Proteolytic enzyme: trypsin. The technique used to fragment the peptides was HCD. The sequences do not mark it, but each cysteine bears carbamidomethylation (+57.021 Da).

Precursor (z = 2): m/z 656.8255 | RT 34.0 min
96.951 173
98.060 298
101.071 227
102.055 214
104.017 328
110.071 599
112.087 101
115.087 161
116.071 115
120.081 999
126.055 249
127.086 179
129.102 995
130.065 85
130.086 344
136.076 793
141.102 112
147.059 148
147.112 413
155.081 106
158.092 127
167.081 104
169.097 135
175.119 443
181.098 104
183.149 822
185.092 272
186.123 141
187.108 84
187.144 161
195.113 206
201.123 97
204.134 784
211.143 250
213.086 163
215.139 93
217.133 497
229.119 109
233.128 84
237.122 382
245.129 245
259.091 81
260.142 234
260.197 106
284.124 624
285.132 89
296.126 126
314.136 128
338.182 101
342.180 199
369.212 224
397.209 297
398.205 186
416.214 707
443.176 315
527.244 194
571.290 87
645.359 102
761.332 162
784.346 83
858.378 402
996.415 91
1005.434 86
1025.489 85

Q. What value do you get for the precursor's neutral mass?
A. 1311.636 Da. Working: subtract the proton mass 1.00728 from the m/z, then multiply by 2.

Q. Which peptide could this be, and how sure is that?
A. LPPFPSEEPDGK
How sure: near certain, 99%

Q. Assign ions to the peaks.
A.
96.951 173 none
98.060 298 none
101.071 227 none
102.055 214 imm. E
104.017 328 none
110.071 599 none
112.087 101 none
115.087 161 none
116.071 115 none
120.081 999 imm. F
126.055 249 none
127.086 179 none
129.102 995 y(1)-H2O
130.065 85 none
130.086 344 y(1)-NH3
136.076 793 none
141.102 112 none
147.059 148 none
147.112 413 y(1)
155.081 106 none
158.092 127 none
167.081 104 none
169.097 135 none
175.119 443 none
181.098 104 none
183.149 822 a(2)
185.092 272 none
186.123 141 y(2)-H2O
187.108 84 y(2)-NH3
187.144 161 none
195.113 206 none
201.123 97 none
204.134 784 y(2)
211.143 250 b(2)
213.086 163 none
215.139 93 none
217.133 497 none
229.119 109 none
233.128 84 none
237.122 382 none
245.129 245 none
259.091 81 none
260.142 234 none
260.197 106 none
284.124 624 none
285.132 89 none
296.126 126 int PSE-H2O
314.136 128 int PSE
338.182 101 none
342.180 199 int PPF
369.212 224 none
397.209 297 none
398.205 186 y(4)-H2O
416.214 707 y(4)
443.176 315 int PSEE
527.244 194 y(5)-H2O
571.290 87 none
645.359 102 none
761.332 162 y(7)
784.346 83 none
858.378 402 y(8)
996.415 91 none
1005.434 86 none
1025.489 85 none

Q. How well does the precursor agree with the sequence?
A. By calculation the m/z is 656.8246, which means an error of +1.3 ppm.

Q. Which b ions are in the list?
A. b2.

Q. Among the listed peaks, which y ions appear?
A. y1, y2, y4, y7 and y8.